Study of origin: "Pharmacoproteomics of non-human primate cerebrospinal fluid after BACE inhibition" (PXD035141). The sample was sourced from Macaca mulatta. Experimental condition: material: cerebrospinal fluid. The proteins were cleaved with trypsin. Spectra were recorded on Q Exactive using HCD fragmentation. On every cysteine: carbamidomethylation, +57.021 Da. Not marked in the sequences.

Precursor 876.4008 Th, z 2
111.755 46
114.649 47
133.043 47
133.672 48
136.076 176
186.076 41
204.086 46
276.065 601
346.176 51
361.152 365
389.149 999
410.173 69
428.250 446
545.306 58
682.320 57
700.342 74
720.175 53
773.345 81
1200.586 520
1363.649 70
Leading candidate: CDIYPGEDFVQPPSK
P(correct): 0.90
Mods: only the fixed ones
Formula: C78H114N18O26S
Monoisotopic mass: 1750.7872 Da
Mass error: -0.1 ppm
Intensity explained: 83%
Bond coverage: 4 of 14
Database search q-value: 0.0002
Organism: Macaca mulatta
Observed mass: 1750.787 Da
Order taken from the database: C1-D2, P5-Q11, P12-K15
Ions assigned: 133.043 = a_1, 136.076 = imm Y, 276.065 = b_2, 361.152 = a_3, 389.149 = b_3, 428.250 = y_4, 1200.586 = y_11, 1363.649 = y_12